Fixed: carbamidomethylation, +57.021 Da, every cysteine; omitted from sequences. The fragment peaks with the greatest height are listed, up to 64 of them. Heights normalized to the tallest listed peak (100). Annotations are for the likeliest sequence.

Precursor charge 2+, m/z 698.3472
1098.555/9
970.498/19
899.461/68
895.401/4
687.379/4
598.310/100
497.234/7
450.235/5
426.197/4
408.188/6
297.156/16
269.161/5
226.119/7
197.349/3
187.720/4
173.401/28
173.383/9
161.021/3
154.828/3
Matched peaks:
internal APG: 226.12
internal APGA: 297.16
b5-H2O: 408.19
b5: 426.20
y9^2+: 450.24
b6: 497.23
y13^2+: 598.31
y7: 687.38
y9: 899.46
y10: 970.50
y12: 1098.56
Candidates, best first:
1. EAPGAAPDDAAAIAR [highly likely, 90%]
PTMs: none
Molecular formula: C58H94N18O22
Matched intensity: 81%
Cleavages seen: 5 of 14
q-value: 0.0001
From protein: Carboxymethylenebutenolidase (clcD2, A0A0D8FRK6)
Location: 73-87
Organism: Ferrimicrobium acidiphilum
Measured neutral mass: 1394.680 Da

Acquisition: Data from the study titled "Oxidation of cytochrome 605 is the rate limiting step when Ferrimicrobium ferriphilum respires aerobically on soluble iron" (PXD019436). Taxon: Ferrimicrobium acidiphilum DSM 19497. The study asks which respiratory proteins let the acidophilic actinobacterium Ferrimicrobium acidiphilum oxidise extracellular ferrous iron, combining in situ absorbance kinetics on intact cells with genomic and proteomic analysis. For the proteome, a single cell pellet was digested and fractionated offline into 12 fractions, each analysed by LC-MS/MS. Sample details: run type: fraction series; strain: DSM 19497; material: cells; fraction: basic reverse phase fraction 02. Digestion enzyme: trypsin. Instrument: Orbitrap Fusion, HCD.